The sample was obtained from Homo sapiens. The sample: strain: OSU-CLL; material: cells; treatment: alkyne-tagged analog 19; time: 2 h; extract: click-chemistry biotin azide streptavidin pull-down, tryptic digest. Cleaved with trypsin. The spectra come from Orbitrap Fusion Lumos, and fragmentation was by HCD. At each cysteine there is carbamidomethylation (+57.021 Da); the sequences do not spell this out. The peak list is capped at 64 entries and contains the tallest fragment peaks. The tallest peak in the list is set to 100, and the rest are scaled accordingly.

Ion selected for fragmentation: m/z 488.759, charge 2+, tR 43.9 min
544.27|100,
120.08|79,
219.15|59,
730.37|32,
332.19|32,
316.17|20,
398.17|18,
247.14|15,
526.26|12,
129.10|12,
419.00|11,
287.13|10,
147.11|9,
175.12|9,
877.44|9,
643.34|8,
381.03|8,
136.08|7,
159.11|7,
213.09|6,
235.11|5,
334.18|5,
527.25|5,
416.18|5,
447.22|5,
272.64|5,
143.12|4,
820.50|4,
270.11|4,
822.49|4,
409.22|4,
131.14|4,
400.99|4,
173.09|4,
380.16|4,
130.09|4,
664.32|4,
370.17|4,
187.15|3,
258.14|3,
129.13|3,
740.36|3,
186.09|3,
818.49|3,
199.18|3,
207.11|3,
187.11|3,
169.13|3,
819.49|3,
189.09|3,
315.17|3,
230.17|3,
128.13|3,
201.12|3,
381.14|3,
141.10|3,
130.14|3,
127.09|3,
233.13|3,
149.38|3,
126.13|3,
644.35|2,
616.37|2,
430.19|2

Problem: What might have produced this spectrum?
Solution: VFSVPDGQK
Confidence: 99%

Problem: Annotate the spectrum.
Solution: imm. F (120.08), y1-H2O (129.10), y1-NH3 (130.09), y1 (147.11), internal SV-CO (159.11), internal GQ (186.09), internal SV (187.11), internal FS-CO (207.11), internal PD (213.09), a2 (219.15), internal FS (235.11), b2 (247.14), y2-NH3 (258.14), internal PDG (270.11), y5++ (272.64), y3-NH3 (315.17), b3-H2O (316.17), y3 (332.19), b3 (334.18), internal PDGQ (398.17), y4-NH3 (430.19), y4 (447.22), y5-H2O (526.26), y5-NH3 (527.25), y5 (544.27), y6 (643.34), y7 (730.37), y8 (877.44)

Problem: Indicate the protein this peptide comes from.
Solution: WD repeat domain phosphoinositide-interacting protein 1 (WIPI1, Q5MNZ9), residues 213 to 221.

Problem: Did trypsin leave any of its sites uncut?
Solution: It has none.

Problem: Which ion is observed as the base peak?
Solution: Identity of m/z 544.27: y5 - the last 5 residues (PDGQK), charge 1+.